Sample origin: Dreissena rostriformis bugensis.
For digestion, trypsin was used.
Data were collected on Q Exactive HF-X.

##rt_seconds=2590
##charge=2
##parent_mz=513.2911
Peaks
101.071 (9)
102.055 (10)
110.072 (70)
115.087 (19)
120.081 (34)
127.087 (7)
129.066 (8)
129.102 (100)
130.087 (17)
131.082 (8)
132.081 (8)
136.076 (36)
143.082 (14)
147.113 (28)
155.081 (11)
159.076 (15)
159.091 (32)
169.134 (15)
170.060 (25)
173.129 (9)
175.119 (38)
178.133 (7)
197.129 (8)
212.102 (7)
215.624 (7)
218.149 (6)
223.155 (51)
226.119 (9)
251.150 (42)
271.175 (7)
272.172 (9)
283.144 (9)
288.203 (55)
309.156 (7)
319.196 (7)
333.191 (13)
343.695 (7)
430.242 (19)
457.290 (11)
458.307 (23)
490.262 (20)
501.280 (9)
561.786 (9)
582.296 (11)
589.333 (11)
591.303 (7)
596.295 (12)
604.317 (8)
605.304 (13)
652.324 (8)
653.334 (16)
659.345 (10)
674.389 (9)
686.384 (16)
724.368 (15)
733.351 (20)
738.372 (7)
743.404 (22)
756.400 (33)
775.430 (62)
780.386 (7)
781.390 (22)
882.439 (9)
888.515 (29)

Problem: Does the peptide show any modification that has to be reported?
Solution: No.

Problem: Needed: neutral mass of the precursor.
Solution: Applying (m/z − 1.00728) × 2 yields 1024.568 Da.

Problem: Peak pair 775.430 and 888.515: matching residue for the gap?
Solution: Gap 113.085: leucine or isoleucine (L/I), residue mass 113.084.

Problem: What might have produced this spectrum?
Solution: {"HLTTDAVIR": "99%"}

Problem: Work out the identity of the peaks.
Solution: y1 (175.12); y2 (288.20); y4 (458.31); y6 (674.39); y7 (775.43); y8 (888.52); b2 (251.15); b7 (738.37); y2-NH3 (271.18); a2 (223.16); imm(H) (110.07)